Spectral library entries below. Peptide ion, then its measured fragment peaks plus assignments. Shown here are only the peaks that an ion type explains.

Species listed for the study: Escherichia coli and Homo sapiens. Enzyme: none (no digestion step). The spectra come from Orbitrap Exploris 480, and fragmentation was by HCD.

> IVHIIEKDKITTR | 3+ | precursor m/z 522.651
110.071 (I=54) <immonium H>
175.120 (I=7) <y1>
185.165 (I=44) <a2>
213.160 (I=10) <b2>
223.156 (I=23) <internal HI-CO>
237.135 (I=10) <internal VH>
251.150 (I=22) <internal HI>
350.219 (I=28) <b3>
377.215 (I=22) <y3>
431.262 (I=8) <y7(2+)>
451.934 (I=100) <y11(3+)>
484.957 (I=20) <y12(3+)>
490.301 (I=27) <y4>
495.784 (I=8) <y8(2+)>
552.325 (I=30) <y9(2+)>
608.868 (I=48) <y10(2+)>
618.399 (I=16) <y5>
677.398 (I=63) <y11(2+)>
726.931 (I=12) <y12(2+)>
727.433 (I=15) <y12(2+)+i>
733.423 (I=17) <y6>
861.517 (I=9) <y7>
990.560 (I=14) <y8>
1103.644 (I=23) <y9>
Confidence: almost certain, 99%

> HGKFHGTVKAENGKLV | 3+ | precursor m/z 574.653
110.071 (I=100) <immonium H>
186.124 (I=29) <internal GK>
195.088 (I=40) <b2>
231.170 (I=47) <y2>
304.159 (I=26) <b5(2+)>
383.193 (I=21) <b7(2+)>
432.727 (I=31) <b8(2+)>
452.240 (I=16) <b4-H2O>
470.253 (I=18) <b4>
496.775 (I=19) <b9(2+)>
532.292 (I=14) <b10(2+)>
568.650 (I=20) <precursor-H2O(3+)>
596.814 (I=18) <b11(2+)>
607.309 (I=15) <b5>
653.836 (I=17) <b12(2+)>
673.835 (I=23) <b13-NH3(2+)>
682.348 (I=42) <b13(2+)>
730.408 (I=15) <y7>
737.389 (I=14) <b14-H2O(2+)>
737.882 (I=22) <b14-NH3(2+)>
746.395 (I=53) <b14(2+)>
792.954 (I=13) <y15(2+)>
846.442 (I=13) <b8-H2O>
858.502 (I=17) <y8>
864.445 (I=16) <b8>
Confidence: almost certain, 99%

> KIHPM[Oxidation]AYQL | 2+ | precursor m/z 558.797
110.071 (I=84) <immonium H>
132.102 (I=30) <y1>
136.076 (I=100) <immonium Y>
242.150 (I=49) <y2-H2O>
243.133 (I=34) <y2-NH3>
316.132 (I=22) <internal PM[Oxidation]A>
361.236 (I=28) <b3-H2O>
379.246 (I=73) <b3>
429.220 (I=22) <b7(2+)>
630.371 (I=17) <b6-CH4SO>
694.373 (I=40) <b6>
738.350 (I=23) <y6>
793.431 (I=29) <b7-CH4SO>
857.433 (I=60) <b7>
985.493 (I=24) <b8>
Confidence: almost certain, 99%

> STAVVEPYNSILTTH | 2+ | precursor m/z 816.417
110.071 (I=18) <immonium H>
136.076 (I=19) <immonium Y>
143.118 (I=17) <internal AV-CO>
156.077 (I=16) <y1>
171.077 (I=32) <b2-H2O>
171.113 (I=11) <internal AV>
171.150 (I=8) <internal VV-CO>
189.088 (I=9) <b2>
199.145 (I=7) <internal VV>
201.124 (I=7) <internal SI>
229.119 (I=8) <internal VE>
242.114 (I=100) <b3-H2O>
257.125 (I=9) <y2>
260.124 (I=50) <b3>
270.182 (I=7) <internal AVV>
331.198 (I=27) <a4>
341.182 (I=14) <b4-H2O>
358.172 (I=15) <y3>
359.193 (I=61) <b4>
375.167 (I=9) <internal PYN>
458.262 (I=14) <b5>
462.198 (I=8) <internal PYNS>
471.257 (I=25) <y4>
523.270 (I=10) <y9(2+)>
575.284 (I=8) <internal PYNSI>
671.369 (I=12) <y6>
688.370 (I=11) <internal PYNSIL>
785.413 (I=13) <y7>
948.479 (I=8) <y8>
1045.533 (I=90) <y9>
1156.568 (I=17) <y10-H2O>
1174.575 (I=30) <y10>
1273.643 (I=32) <y11>
Confidence: almost certain, 99%